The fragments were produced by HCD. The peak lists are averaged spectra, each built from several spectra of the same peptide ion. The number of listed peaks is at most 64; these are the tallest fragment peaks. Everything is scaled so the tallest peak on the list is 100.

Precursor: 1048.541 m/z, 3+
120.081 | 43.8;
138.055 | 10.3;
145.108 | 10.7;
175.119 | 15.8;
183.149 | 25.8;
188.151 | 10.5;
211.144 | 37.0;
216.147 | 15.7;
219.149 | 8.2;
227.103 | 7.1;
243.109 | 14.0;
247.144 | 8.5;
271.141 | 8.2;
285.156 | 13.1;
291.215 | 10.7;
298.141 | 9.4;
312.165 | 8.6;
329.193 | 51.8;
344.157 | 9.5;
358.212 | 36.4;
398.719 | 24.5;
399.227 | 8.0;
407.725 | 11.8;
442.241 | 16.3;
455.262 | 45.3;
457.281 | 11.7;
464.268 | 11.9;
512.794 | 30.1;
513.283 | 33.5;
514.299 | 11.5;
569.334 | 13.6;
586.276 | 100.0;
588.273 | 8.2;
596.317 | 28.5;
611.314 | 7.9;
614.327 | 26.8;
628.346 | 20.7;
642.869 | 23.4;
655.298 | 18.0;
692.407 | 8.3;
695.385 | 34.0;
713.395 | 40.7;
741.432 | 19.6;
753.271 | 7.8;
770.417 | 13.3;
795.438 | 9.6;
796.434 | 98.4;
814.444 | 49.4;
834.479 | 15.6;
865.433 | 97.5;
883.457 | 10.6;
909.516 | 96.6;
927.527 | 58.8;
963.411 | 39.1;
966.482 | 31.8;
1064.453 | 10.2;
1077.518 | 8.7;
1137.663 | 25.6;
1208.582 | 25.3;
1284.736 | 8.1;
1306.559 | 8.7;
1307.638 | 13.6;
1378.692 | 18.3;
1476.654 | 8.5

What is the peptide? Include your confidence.
  [+144.1021]-APEATVTLPLFVGNIAVNQTPLS[+79.9663]PC[+57.0215]PGR [99%]

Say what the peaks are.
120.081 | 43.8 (immonium F);
138.055 | 10.3 (unknown);
145.108 | 10.7 (cleaved tag);
175.119 | 15.8 (y1);
183.149 | 25.8 (LP-28 internal);
188.151 | 10.5 (a1);
211.144 | 37.0 (LP internal);
216.147 | 15.7 (b1);
219.149 | 8.2 (FV-28 internal);
227.103 | 7.1 (PE internal);
243.109 | 14.0 (NQ internal);
247.144 | 8.5 (FV internal);
271.141 | 8.2 (VGN internal);
285.156 | 13.1 (GNI internal);
291.215 | 10.7 (unknown);
298.141 | 9.4 (PEA internal);
312.165 | 8.6 (y3-17);
329.193 | 51.8 (y3);
344.157 | 9.5 (NQT internal);
358.212 | 36.4 (PLF internal);
398.719 | 24.5 (unknown);
399.227 | 8.0 (unknown);
407.725 | 11.8 (unknown);
442.241 | 16.3 (b3);
455.262 | 45.3 (unknown);
457.281 | 11.7 (PLFV internal);
464.268 | 11.9 (unknown);
512.794 | 30.1 (unknown);
513.283 | 33.5 (b4);
514.299 | 11.5 (PLFVG internal);
569.334 | 13.6 (unknown);
586.276 | 100.0 (y5);
588.273 | 8.2 (unknown);
596.317 | 28.5 (b5-18);
611.314 | 7.9 (unknown);
614.327 | 26.8 (b5);
628.346 | 20.7 (PLFVGN internal);
642.869 | 23.4 (unknown);
655.298 | 18.0 (y6-98);
692.407 | 8.3 (unknown);
695.385 | 34.0 (b6-18);
713.395 | 40.7 (b6);
741.432 | 19.6 (unknown);
753.271 | 7.8 (y6);
770.417 | 13.3 (unknown);
795.438 | 9.6 (unknown);
796.434 | 98.4 (b7-18);
814.444 | 49.4 (b7);
834.479 | 15.6 (unknown);
865.433 | 97.5 (y8-98);
883.457 | 10.6 (unknown);
909.516 | 96.6 (b8-18);
927.527 | 58.8 (b8);
963.411 | 39.1 (y8);
966.482 | 31.8 (y9-98);
1064.453 | 10.2 (y9);
1077.518 | 8.7 (unknown);
1137.663 | 25.6 (b10);
1208.582 | 25.3 (y11-98);
1284.736 | 8.1 (b11);
1306.559 | 8.7 (y11);
1307.638 | 13.6 (unknown);
1378.692 | 18.3 (y13-98);
1476.654 | 8.5 (y13)

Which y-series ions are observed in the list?
y1, y3, y5, y6, y8, y9, y11 and y13.

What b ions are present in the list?
b1, b3, b4, b5, b6, b7, b8, b10 and b11.